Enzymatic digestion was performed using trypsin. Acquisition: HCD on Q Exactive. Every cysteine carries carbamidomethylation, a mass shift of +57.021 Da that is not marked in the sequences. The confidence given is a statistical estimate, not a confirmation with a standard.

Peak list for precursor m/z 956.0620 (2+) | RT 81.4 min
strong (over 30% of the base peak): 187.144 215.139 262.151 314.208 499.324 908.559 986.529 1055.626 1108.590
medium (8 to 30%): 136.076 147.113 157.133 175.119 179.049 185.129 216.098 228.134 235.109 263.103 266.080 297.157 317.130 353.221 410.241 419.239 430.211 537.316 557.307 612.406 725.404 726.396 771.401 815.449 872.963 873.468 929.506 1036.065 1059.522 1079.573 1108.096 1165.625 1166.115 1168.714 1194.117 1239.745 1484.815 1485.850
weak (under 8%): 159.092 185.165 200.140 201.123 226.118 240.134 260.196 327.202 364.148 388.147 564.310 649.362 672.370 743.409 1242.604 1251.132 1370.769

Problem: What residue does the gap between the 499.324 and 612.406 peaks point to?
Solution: The step is 113.082; leucine or isoleucine (L/I) has residue mass 113.084 and matches it.

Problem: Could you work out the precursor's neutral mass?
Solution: The calculation (m/z − 1.00728) × 2 returns 1910.109 Da.

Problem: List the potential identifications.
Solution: {"TIVINMALFPQAIPAALK": 0.99}

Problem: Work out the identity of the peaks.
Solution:
ion	m/z
y5	499.324
y9	908.559
b9-NH3	986.529
b2	215.139
b3	314.208
y10	1055.626
a2	187.144
y12	1239.745
internal PQAI	410.241
y11	1168.714
y14	1484.815
internal PQA	297.157
internal IN	228.134
internal INMA	430.211
internal AIPA	353.221
b7-H2O	725.404
internal NMA	317.130
internal AL	185.129
internal AL-CO	157.133
y6	612.406
y1	147.113
internal VIN	327.202
internal PAA	240.134
b7	743.409
y13	1370.769
internal PQ	226.118
y2	260.196
b6	672.370
internal IN-CO	200.140

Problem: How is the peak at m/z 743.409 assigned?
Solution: You are looking at b7 at m/z 743.409, which corresponds to the first 7 residues (TIVINMA), charge 1+.